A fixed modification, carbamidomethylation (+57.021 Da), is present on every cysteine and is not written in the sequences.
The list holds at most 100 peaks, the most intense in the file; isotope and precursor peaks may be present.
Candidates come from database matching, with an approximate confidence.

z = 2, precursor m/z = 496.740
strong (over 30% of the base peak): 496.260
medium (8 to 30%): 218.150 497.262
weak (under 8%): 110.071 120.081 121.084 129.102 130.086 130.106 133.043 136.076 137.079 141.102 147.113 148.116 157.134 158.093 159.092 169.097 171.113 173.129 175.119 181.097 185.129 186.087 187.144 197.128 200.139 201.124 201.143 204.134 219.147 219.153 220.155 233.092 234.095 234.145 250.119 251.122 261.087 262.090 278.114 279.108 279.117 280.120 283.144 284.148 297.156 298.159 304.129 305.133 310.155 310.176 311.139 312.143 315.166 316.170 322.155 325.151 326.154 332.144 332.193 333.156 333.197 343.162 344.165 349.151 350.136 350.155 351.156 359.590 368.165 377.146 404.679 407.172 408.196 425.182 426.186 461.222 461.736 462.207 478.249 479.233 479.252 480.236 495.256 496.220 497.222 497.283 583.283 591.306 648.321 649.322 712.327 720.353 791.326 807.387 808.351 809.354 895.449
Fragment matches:
147.113 y1
234.145 y2
648.321 y6
808.351 y7
404.679 y7 2+
461.222 y8 2+
185.129 b2
129.102 y1-H2O
130.086 y1-NH3
791.326 y7-NH3
157.134 a2
133.043 immonium C(cam)
130.106 y1-H2O isotope
148.116 y1 isotope
649.322 y6 isotope
809.354 y7 isotope
Peptide candidates:
  ALCGLDESK (90%)
Modified residues: only the fixed ones
Formula: C40H69N11O16S
Theoretical neutral mass: 991.4644 Da
Bonds covered: 5 of 8
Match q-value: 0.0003
Protein: Lon protease homolog, mitochondrial (LONP1, P36776)
Protein positions: 680-688
Taxon: Homo sapiens
Measured neutral mass: 991.465 Da

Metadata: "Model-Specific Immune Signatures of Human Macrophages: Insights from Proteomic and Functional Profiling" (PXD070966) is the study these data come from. The sample material stems from Homo sapiens. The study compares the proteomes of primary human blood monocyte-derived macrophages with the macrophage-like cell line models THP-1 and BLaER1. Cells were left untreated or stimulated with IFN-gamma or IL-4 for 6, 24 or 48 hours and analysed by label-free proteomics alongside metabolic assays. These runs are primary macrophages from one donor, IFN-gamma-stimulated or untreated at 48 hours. Recorded for this sample: material: PBMC-derived macrophages; treatment: untreated; time: 48 h; medium: RPMI-1640 with 5% human serum and M-CSF. The proteins underwent trypsin digestion. Fragment spectra were generated by HCD and measured on Orbitrap Exploris 480.